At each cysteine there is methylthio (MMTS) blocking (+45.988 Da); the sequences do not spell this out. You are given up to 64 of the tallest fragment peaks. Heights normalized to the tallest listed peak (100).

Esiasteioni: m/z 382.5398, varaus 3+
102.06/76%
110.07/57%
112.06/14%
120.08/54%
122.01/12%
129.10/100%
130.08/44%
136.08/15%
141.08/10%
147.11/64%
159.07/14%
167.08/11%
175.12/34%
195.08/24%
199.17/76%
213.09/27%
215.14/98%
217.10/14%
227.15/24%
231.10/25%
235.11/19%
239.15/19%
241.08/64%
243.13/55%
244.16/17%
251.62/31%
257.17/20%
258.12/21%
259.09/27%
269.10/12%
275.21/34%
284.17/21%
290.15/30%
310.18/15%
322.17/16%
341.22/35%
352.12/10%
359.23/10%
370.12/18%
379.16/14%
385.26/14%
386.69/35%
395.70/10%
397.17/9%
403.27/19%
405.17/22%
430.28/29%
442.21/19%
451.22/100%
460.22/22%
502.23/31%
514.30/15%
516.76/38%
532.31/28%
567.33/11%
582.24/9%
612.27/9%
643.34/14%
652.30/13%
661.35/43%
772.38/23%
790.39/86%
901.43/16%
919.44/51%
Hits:
1. ILEEEEQKK, 0.99
Modified residues: none
Molecular formula: C49H84N12O19
Share of listed intensity explained: 33%
Backbone bonds with an ion: 7 of 8
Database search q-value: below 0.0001
From protein: Caldesmon (CALD1, P12957)
Protein positions: 537-545
Protein's organism: Gallus gallus
Residues whose order the peaks leave open: none
Peak assignments: 102.06 (imm(E)), 275.21 (y(2)), 322.17 (y(5)-H2O^2), 385.26 (y(3)-H2O), 386.69 (y(6)-H2O^2), 395.70 (y(6)^2), 403.27 (y(3)), 451.22 (y(7)-H2O^2), 460.22 (y(7)^2), 514.30 (y(4)-H2O), 516.76 (y(8)^2), 532.31 (y(4)), 643.34 (y(5)-H2O), 661.35 (y(5)), 772.38 (y(6)-H2O), 790.39 (y(6)), 901.43 (y(7)-H2O), 919.44 (y(7))

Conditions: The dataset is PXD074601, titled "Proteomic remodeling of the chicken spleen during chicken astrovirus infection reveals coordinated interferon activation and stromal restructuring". The biological source of the sample is Gallus gallus. Sample details: strain: specific-pathogen-free White Leghorn; material: spleen; time: 4 days post-infection. Proteins were subjected to digestion with trypsin. The instrument used was Q Exactive.